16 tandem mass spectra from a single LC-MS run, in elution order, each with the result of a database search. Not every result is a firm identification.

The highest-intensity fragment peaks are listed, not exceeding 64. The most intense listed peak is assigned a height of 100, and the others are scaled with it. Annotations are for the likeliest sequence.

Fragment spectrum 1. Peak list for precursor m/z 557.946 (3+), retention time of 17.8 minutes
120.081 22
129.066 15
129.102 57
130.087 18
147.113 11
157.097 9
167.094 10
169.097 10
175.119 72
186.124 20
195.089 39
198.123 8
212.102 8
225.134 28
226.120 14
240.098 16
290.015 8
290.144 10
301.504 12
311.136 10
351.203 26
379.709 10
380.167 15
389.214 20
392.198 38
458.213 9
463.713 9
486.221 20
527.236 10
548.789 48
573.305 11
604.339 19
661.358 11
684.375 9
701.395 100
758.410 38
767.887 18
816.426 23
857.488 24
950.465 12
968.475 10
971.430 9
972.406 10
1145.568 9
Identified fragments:
701.395 → y6
175.119 → y1
195.089 → b2
351.203 → y6(2+)
816.426 → y7
120.081 → immonium F
389.214 → y3
486.221 → b10(2+)
604.339 → y5
767.887 → y15(2+)
129.066 → int(GA)
380.167 → b5
573.305 → y10(2+)
167.094 → a2
290.144 → y2
527.236 → b6
684.375 → y6-NH3
971.430 → b10
1145.568 → y10
Sequences that fit:
* HGGGAFSGK(cam)DPSKVDR | favoured, 70%
* something else | outside chance, 30%
Measured neutral mass: 1670.816 Da

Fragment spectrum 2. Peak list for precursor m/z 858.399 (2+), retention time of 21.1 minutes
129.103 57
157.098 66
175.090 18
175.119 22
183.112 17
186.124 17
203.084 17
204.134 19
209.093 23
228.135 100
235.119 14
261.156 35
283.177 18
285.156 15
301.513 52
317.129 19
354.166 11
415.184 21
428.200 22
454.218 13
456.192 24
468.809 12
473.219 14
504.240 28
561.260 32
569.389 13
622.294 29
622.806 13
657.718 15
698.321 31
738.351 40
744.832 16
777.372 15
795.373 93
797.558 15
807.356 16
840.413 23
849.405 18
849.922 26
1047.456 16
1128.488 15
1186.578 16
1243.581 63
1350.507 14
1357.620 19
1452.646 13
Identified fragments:
228.135 → b3
795.373 → y8
157.098 → b2
1243.581 → y12
129.103 → a2
261.156 → y2
561.260 → y6
698.321 → y7
622.294 → y12(2+)
504.240 → y5
456.192 → b5-NH3
1357.620 → y13
204.134 → y1
317.129 → int(AMN)
849.405 → p-H2O(2+)
175.090 → int(AM-CO)
186.124 → y1-H2O
203.084 → int(AM)
744.832 → y14(2+)
1047.456 → y10
777.372 → y8-H2O
473.219 → b5
235.119 → int(HP)
Sequences that fit:
* GVAMNPVDHPHGGGEGK(cam) | outside chance, 30%
* GVAMNPVDHPHGGGE(cam)GK | outside chance, 30%
* GVAMNPVDHPH(cam)GGGEGK | outside chance, 10%
* something else | outside chance, 30%
Measured neutral mass: 1714.783 Da

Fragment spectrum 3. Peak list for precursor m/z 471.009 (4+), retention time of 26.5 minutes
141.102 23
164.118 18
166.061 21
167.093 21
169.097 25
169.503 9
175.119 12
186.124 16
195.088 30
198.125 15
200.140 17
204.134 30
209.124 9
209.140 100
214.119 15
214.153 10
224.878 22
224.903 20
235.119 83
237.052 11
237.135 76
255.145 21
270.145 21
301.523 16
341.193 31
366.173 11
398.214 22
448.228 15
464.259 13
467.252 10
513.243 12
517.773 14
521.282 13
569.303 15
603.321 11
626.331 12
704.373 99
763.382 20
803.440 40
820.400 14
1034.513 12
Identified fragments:
204.134 → y2
398.214 → y3
763.382 → y6
186.124 → y2-H2O
820.400 → y7
517.773 → y9(2+)
464.259 → b4
513.243 → y4
626.331 → y5
467.252 → y8(2+)
Sequences that fit:
* TKPHVNIGTIGHIDH(cam)GK | uncertain, 50%
* TKPHVNIGTIGHID(cam)HGK | outside chance, 10%
* TKPHVNIGTIGH(cam)IDHGK | outside chance, 5%
* something else | outside chance, 35%
Measured neutral mass: 1880.007 Da

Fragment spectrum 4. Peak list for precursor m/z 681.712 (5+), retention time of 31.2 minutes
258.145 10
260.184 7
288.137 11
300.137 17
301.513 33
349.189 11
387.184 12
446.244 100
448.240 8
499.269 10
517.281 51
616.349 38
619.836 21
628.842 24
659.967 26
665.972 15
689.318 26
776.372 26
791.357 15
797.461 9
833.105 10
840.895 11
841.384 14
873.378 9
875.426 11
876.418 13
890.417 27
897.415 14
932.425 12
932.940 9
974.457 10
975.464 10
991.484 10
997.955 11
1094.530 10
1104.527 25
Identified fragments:
446.244 → y4
517.281 → y5
616.349 → y6
890.417 → y8
689.318 → b19(3+)
776.372 → y7
300.137 → int(APM)
791.357 → b14(2+)
897.415 → b16(2+)
932.425 → b17-NH3(2+)
387.184 → b7(2+)
288.137 → b3
997.955 → b18(2+)
840.895 → b15(2+)
349.189 → y3
975.464 → y9-NH3 13C
991.484 → y9
974.457 → y9-NH3
Sequences that fit:
* MGVNQDKYDAANHHVISNASC(cam)TTNC(cam)VAPMAK | probable, 90%
Source protein: Type I glyceraldehyde-3-phosphate dehydrogenase (gap, A0ABY6I3E6) | Protein positions: 133-163 | Protein's organism: Streptomyces peucetius | Measured neutral mass: 3403.524 Da

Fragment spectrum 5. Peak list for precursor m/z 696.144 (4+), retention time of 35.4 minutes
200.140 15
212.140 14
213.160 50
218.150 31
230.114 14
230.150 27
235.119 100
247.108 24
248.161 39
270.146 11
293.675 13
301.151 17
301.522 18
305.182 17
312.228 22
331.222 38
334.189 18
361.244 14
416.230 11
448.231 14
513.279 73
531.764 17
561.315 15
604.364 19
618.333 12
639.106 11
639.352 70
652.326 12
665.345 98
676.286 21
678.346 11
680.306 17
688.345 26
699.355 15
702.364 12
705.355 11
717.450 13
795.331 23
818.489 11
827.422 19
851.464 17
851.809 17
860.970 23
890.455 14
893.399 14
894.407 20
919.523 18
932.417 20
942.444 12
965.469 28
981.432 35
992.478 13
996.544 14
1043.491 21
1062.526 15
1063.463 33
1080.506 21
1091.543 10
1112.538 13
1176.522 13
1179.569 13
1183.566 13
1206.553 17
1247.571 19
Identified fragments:
248.161 → y2
230.150 → b2
860.970 → y16(2+)
604.364 → y6
851.464 → y24(3+)
996.544 → y19(2+)
212.140 → b2-H2O
361.244 → y3
717.450 → y7
818.489 → y8
Sequences that fit:
* TKPHVNIGTIGHIDHGK(cam)TTLTAAITK | outside chance, 15%
* TKPHVNIGTIGHIDH(cam)GKTTLTAAITK | outside chance, 10%
* TKPHVNIGTIGH(cam)IDHGKTTLTAAITK | outside chance, 10%
* something else | favoured, 65%
Measured neutral mass: 2780.547 Da

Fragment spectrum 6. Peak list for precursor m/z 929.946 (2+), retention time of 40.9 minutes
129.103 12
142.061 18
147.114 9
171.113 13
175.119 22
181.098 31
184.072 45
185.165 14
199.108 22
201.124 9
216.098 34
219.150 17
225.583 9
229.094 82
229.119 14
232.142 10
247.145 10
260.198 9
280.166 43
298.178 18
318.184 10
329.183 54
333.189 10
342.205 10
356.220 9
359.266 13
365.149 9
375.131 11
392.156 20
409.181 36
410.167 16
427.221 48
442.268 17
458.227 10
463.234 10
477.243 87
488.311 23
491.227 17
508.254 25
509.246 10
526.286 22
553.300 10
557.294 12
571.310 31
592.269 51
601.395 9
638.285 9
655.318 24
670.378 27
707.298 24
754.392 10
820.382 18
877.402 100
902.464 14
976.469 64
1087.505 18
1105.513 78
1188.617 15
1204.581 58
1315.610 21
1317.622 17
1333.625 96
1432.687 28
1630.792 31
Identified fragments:
877.402 → y9
1333.625 → y13
477.243 → y5
229.094 → b2
1105.513 → y11
976.469 → y10
1204.581 → y12
592.269 → y6
427.221 → int(PTVE)
280.166 → int(PTV-H2O)
409.181 → b4-H2O
1630.792 → y16
181.098 → int(PT-H2O)
1432.687 → y14
508.254 → b5-H2O
707.298 → y7
175.119 → y1
526.286 → int(PTVEV)
199.108 → int(PT)
1315.610 → y13-H2O
298.178 → int(PTV)
1087.505 → y11-H2O
820.382 → y8
410.167 → b4-NH3
229.119 → int(VE)
171.113 → int(GL)
333.189 → y3
232.142 → y2
638.285 → b6-NH3
201.124 → int(TV)
Sequences that fit:
* (cam)-GNPTVEVEVGLDDGSTGR | favoured, 65%
* something else | outside chance, 35%
Measured neutral mass: 1857.877 Da

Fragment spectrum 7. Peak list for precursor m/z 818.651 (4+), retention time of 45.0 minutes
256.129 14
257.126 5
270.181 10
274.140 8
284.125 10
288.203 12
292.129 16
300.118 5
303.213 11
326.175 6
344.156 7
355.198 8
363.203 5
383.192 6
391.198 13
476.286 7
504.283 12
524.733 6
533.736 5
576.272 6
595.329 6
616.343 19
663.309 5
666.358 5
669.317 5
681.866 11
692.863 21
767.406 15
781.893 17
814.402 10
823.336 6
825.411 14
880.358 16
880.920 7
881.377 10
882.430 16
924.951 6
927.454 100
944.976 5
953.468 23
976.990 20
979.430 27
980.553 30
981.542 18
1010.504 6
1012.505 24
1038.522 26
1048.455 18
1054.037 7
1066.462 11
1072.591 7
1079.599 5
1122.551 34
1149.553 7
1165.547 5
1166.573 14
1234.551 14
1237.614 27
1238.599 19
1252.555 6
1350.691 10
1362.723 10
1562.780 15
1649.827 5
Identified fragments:
979.430 → b10
1237.614 → y11
1038.522 → y9
953.468 → y18(2+)
1048.455 → b11-H2O
781.893 → y14(2+)
880.358 → b9
882.430 → y7
1562.780 → y14
767.406 → y6
1234.551 → b13-H2O
256.129 → int(SVS-H2O)
825.411 → y15(2+)
1166.573 → y10
303.213 → y2
1066.462 → b11
1350.691 → y12
274.140 → int(SVS)
880.920 → y16-NH3(2+)
1149.553 → y10-NH3
344.156 → int(GAQS)
576.272 → b6
924.951 → y17(2+)
823.336 → b8
524.733 → b11-H2O(2+)
595.329 → y4
1252.555 → b13
1649.827 → y15
533.736 → b11(2+)
663.309 → b7
257.126 → int(GAQ)
666.358 → y5
1165.547 → b12
300.118 → int(SPD)
Sequences that fit:
* KGFDGASC(cam)GVSVSIGAQSPDIAQGVDTAYEKR isolated at M+1 | secure, 99%
Measured neutral mass: 3270.575 Da (M+1 peak)

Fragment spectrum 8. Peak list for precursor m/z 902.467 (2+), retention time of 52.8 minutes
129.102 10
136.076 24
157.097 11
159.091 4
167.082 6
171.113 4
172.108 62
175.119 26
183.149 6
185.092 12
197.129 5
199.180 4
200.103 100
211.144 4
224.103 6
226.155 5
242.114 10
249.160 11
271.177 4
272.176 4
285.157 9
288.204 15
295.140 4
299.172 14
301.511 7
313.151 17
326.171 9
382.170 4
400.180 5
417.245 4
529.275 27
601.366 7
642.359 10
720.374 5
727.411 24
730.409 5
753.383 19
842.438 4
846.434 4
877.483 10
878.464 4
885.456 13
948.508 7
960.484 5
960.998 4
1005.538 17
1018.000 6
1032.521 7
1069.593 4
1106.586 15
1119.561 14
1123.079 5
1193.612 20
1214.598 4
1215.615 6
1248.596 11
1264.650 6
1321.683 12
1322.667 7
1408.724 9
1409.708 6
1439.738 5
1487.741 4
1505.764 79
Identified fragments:
200.103 → b2
1505.764 → y15
172.108 → a2
175.119 → y1
1193.612 → y11
753.383 → y15(2+)
1005.538 → y9
313.151 → int(PSGA)
288.204 → y2
1106.586 → y10
299.172 → b3
185.092 → int(PS)
1321.683 → y13
157.097 → int(PS-CO)
242.114 → int(PSG)
877.483 → y7
1408.724 → y14
948.508 → y8
601.366 → y5
224.103 → int(PSG-H2O)
1264.650 → y12
167.082 → int(PS-H2O)
730.409 → y6
400.180 → int(PSGAS)
197.129 → int(VP)
1487.741 → y15-H2O
271.177 → a3
417.245 → y3
171.113 → int(AV)
Sequences that fit:
* (cam)-AAVPSGASTGAFEALELR | uncertain, 50%
* (cam)-AAVPSGASTGAFEAIELR | outside chance, 20%
* something else | outside chance, 30%
Measured neutral mass: 1802.919 Da

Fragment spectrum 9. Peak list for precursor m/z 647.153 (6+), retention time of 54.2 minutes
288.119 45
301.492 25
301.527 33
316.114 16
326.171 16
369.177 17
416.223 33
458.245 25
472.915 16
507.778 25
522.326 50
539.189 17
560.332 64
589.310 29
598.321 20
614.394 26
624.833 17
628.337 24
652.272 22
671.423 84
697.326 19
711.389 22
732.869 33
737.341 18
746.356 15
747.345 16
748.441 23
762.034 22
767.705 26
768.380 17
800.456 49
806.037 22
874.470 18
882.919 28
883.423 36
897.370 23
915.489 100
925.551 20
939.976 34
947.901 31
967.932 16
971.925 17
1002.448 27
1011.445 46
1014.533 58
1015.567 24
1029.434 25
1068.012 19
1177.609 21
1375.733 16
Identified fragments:
915.489 → y8
671.423 → y6
800.456 → y7
1011.445 → b20-H2O(2+)
288.119 → int(SEA)
732.869 → y13(2+)
589.310 → b12(2+)
614.394 → y5
458.245 → y8(2+)
507.778 → y9(2+)
1177.609 → b12
1068.012 → b21-H2O(2+)
624.833 → y11(2+)
967.932 → b19-H2O(2+)
Sequences that fit:
* VLDSAIANAAHNYDHSDASSLFISEAYVDEGPTLKR isolated at M+1 | uncertain, 55%
* something else | uncertain, 45%
Measured neutral mass: 3876.874 Da (M+1 peak)

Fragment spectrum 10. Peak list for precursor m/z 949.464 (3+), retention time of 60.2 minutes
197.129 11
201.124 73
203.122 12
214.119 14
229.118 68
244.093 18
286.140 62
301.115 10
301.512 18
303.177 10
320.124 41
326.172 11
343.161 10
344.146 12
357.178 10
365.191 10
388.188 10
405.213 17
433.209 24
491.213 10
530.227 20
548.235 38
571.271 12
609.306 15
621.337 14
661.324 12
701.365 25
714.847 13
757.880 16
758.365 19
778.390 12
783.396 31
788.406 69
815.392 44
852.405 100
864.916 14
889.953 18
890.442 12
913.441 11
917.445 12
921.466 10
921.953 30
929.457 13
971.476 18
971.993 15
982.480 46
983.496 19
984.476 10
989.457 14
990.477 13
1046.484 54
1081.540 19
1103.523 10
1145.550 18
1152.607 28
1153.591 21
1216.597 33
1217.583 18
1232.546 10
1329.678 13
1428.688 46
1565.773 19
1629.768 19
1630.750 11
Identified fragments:
852.405 → y8
201.124 → a2
788.406 → y8-CH4SO
229.118 → b2
286.140 → b3
1046.484 → y10
982.480 → y10-CH4SO
815.392 → y17(2+)
320.124 → int(GFD)
548.235 → b5
1216.597 → b11
783.396 → y17-CH4SO(2+)
921.953 → y19(2+)
433.209 → b4
530.227 → b5-H2O
1629.768 → b16
1565.773 → y17-CH4SO
244.093 → int(DQ)
971.476 → y20(2+)
1145.550 → y11
889.953 → y19-CH4SO(2+)
405.213 → a4
757.880 → y16(2+)
214.119 → int(VN)
989.457 → y9
864.916 → y18(2+)
1329.678 → y13
661.324 → b6
344.146 → int(DLD)
913.441 → y19-NH3(2+)
301.115 → int(N(deam)GGA)
303.177 → y3
365.191 → int(AVGH)
357.178 → int(LDQ)
491.213 → int(FDLD)
343.161 → int(DQV)
Sequences that fit:
* DLGFDLDQVNVN(deam)GGAIAVGHPFGM(ox)TGAR isolated at M+1 | probable, 90%
Measured neutral mass: 2845.370 Da (M+1 peak)

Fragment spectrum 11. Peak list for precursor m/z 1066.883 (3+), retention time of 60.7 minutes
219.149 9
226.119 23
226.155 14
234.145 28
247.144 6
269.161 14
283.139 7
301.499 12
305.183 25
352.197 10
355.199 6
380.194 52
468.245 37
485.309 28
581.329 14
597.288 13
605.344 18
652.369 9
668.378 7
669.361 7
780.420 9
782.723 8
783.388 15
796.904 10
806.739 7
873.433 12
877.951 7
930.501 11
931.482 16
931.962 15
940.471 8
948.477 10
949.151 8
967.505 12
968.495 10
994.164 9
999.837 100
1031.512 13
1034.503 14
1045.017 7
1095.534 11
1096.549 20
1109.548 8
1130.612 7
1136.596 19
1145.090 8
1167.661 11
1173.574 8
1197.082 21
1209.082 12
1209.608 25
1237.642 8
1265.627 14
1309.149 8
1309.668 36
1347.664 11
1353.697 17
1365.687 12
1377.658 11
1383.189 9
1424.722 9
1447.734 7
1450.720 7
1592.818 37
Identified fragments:
999.837 → y28(3+)
380.194 → int(PGPQ)
468.245 → y4
1309.668 → y24(2+)
234.145 → y2
305.183 → y3
1209.608 → b23(2+)
1197.082 → y22(2+)
1136.596 → y10
605.344 → int(PGPQPK)
581.329 → y5
1034.503 → y19(2+)
1031.512 → b20(2+)
1365.687 → b26(2+)
1095.534 → b21(2+)
652.369 → y6
780.420 → y7
1309.149 → b25(2+)
1145.090 → b22(2+)
1450.720 → y27(2+)
283.139 → int(GPQ)
1130.612 → b11
355.199 → b4
Sequences that fit:
* SLPGPQPKPLDANEAGRFADQVEQALYASK isolated at M+1 | probable, 90%
Measured neutral mass: 3197.627 Da (M+1 peak)

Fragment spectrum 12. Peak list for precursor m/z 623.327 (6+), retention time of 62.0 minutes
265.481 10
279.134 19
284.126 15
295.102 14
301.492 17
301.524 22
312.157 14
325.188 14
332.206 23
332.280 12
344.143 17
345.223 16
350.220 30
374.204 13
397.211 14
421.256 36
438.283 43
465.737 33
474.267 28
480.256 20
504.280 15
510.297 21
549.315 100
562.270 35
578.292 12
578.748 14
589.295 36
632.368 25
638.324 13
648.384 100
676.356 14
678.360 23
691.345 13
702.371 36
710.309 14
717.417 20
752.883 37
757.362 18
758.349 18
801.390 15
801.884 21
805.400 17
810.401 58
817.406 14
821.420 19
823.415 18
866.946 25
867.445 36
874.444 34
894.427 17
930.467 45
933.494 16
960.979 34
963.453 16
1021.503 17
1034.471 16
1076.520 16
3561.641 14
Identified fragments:
549.315 → b5
648.384 → b6
810.401 → y16(2+)
752.883 → y15(2+)
702.371 → y14(2+)
421.256 → b4
867.445 → y17(2+) 13C
960.979 → y19(2+)
350.220 → b3
866.946 → y17(2+)
632.368 → y6
332.206 → b3-H2O
801.884 → y16-NH3(2+)
344.143 → int(IDD)
504.280 → y5
801.390 → y16-H2O(2+)
676.356 → b13-H2O(2+)
374.204 → y7(2+)
578.292 → y17(3+)
Sequences that fit:
* HIVAQVIDDIAGHTLASASTLDTSIRGGEGDKSAQAK isolated at M+2 | probable, 90%
Source protein: Large ribosomal subunit protein uL18 (rplR, A0ABY6IA56) | Protein positions: 46-82 | Protein's organism: Streptomyces peucetius | Measured neutral mass: 3733.918 Da (M+2 peak)

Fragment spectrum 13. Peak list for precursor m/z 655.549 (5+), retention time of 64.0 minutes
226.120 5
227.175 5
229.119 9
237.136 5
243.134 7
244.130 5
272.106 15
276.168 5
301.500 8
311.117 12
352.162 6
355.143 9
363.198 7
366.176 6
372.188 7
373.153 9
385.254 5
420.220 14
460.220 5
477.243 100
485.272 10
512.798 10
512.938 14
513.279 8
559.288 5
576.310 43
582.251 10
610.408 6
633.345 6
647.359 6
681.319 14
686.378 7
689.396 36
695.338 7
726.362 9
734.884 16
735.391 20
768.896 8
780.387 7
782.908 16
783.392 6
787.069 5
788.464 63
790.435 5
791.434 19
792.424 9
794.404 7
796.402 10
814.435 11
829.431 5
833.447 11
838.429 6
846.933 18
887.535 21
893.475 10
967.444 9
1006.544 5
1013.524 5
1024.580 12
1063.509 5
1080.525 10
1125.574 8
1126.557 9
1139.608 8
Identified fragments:
477.243 → y5
788.464 → y8
576.310 → y6
689.396 → y7
887.535 → y9
735.391 → y14(2+) 13C
791.434 → y15(2+)
846.933 → b15(2+)
782.908 → b14(2+)
734.884 → y14(2+)
272.106 → b2
420.220 → y4
1024.580 → y10
1080.525 → b9
512.798 → y10(2+)
796.402 → b21(3+)
726.362 → b13(2+)
967.444 → b8
355.143 → b3-H2O
373.153 → b3
229.119 → int(ID)
1125.574 → b20(2+)
1139.608 → y11
243.134 → int(EI)
372.188 → int(KDAG)
363.198 → y3
838.429 → b15-NH3(2+)
366.176 → int(IDH)
352.162 → int(DHV)
829.431 → b22(3+)
460.220 → y5-NH3
1063.509 → b9-NH3
276.168 → y2
244.130 → int(KD)
559.288 → y6-NH3
237.136 → int(HV)
Sequences that fit:
* C(pyrocam)KTPFHNVIKDAGIQLSEIDHVVLVGGSTR | favoured, 75%
* something else | outside chance, 25%
Measured neutral mass: 3272.709 Da

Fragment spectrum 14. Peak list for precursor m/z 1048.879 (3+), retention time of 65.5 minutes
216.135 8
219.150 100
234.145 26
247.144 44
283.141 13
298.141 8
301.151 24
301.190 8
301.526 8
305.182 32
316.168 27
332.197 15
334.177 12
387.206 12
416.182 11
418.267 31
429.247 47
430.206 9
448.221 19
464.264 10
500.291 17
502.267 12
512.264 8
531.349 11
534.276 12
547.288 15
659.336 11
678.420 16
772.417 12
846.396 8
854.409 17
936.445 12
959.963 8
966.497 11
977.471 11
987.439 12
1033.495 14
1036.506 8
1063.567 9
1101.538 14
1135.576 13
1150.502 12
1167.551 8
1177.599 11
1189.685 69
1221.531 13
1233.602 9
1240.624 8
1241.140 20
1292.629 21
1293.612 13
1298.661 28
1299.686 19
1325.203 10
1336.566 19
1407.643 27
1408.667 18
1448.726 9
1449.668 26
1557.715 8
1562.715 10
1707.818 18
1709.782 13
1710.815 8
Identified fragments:
219.150 → a2
1189.685 → y11
247.144 → b2
305.182 → y3
418.267 → y4
1298.661 → y24(2+)
316.168 → b3-H2O
234.145 → y2
301.151 → int(VSN)
448.221 → b4
1707.818 → b16-H2O
854.409 → b16-H2O(2+)
678.420 → y6
547.288 → b5
283.141 → int(VSN-H2O)
334.177 → b3
659.336 → int(PAETLF)
531.349 → y5
977.471 → b18(2+)
430.206 → b4-H2O
298.141 → int(PAE)
216.135 → y2-H2O
1167.551 → b22-H2O(2+)
Sequences that fit:
* FVSNVDGADLHEAVRDLDPAETLFIIASK isolated at M+2 | probable, 90%
Source protein: Glucose-6-phosphate isomerase (pgi, A0ABY6IHD2) | Protein positions: 182-210 | Protein's organism: Streptomyces peucetius | Measured neutral mass: 3143.615 Da (M+2 peak)

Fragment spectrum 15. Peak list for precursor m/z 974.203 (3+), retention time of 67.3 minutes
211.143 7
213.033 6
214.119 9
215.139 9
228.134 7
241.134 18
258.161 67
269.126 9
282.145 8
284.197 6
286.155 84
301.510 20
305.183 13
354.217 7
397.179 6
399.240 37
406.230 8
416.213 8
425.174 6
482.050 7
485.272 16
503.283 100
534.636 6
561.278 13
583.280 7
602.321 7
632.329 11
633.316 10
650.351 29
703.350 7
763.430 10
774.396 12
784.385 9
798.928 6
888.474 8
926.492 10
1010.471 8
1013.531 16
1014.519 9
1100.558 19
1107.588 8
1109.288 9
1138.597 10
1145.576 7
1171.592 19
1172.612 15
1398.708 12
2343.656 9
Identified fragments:
503.283 → y5
286.155 → b2
258.161 → a2
399.240 → b3
650.351 → y6
1100.558 → y10
1171.592 → y11
1013.531 → y9
485.272 → y5-H2O
305.183 → y3
1398.708 → y13
763.430 → y7
633.316 → y6-NH3
926.492 → y8
215.139 → int(TL)
406.230 → y4
228.134 → int(LN)
284.197 → int(ILG)
Sequences that fit:
* WVILGPN(deam)GAGKTTLLNLASSYLFPTTGK | probable, 85%
* something else | outside chance, 15%
Source protein: ABC transporter ATP-binding protein (OGH68_07805, A0ABY6I341) | Protein positions: 33-60 | Protein's organism: Streptomyces peucetius | Measured neutral mass: 2919.587 Da

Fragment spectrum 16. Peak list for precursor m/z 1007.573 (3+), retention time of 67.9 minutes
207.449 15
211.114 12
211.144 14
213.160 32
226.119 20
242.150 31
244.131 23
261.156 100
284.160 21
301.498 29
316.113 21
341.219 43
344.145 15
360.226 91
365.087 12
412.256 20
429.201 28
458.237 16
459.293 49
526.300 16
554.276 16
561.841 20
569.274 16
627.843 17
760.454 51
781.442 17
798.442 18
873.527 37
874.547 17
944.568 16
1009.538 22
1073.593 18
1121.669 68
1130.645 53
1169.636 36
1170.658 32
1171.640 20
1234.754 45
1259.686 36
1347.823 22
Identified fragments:
261.156 → y2
360.226 → y3
1121.669 → b11
1130.645 → y11
760.454 → y7
459.293 → y4
1234.754 → b12
341.219 → b3
1259.686 → y12
213.160 → b2
242.150 → int(IQ)
429.201 → int(IAED)
244.131 → y2-NH3
316.113 → int(AED)
412.256 → b4
798.442 → b8
526.300 → b6
344.145 → int(EDV)
211.144 → int(PL)
Sequences that fit:
* VIQAGGSK(cam)PLLIIAEDVEGEALSTLVVNK | favoured, 70%
* something else | outside chance, 30%
Measured neutral mass: 3019.697 Da

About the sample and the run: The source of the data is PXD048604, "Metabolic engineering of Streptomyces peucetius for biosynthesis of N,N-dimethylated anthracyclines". Species sampled: Streptomyces peucetius subsp. caesius. Proteins were digested with trypsin. Instrument used: Q Exactive HF. Fragmentation used: HCD.